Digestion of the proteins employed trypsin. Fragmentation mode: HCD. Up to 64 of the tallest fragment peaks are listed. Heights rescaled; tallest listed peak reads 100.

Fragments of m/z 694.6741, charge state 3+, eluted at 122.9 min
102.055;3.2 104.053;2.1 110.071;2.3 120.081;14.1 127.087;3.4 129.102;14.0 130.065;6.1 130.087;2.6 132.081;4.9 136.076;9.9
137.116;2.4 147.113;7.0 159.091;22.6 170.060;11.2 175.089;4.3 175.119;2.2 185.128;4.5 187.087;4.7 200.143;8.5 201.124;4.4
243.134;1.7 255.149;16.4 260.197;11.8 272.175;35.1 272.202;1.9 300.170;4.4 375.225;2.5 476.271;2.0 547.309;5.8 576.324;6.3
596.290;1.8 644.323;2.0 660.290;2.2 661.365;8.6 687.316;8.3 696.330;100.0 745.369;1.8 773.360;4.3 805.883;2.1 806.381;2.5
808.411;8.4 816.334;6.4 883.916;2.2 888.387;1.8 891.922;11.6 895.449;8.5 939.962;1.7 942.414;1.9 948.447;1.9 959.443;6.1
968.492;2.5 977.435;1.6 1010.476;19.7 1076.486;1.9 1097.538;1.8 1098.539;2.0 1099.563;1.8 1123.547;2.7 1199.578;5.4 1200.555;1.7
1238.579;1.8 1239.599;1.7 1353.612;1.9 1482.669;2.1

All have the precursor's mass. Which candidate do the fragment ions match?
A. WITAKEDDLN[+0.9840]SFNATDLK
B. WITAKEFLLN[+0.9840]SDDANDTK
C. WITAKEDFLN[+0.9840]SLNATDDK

Answer: A
Per candidate, the matched b and y ions number 16 for A, 7 for B and 8 for C.

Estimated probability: 99%
Labelled peaks:
imm(E): 102.055
imm(F): 120.081
y1-H2O: 129.102
y1-NH3: 130.087
y1: 147.113
imm(W): 159.091
y2: 260.197
a2: 272.175
b2: 300.170
y3: 375.225
y4: 476.271
y5: 547.309
y6-NH3: 644.323
y14++: 805.883
y14++ isotope: 806.381
y7: 808.411
y16++: 891.922
y8: 895.449
y17-NH3++: 939.962
b8-NH3: 942.414
b8: 959.443
y9: 1010.476
y10: 1123.547
y11: 1238.579
y12: 1353.612
y13: 1482.669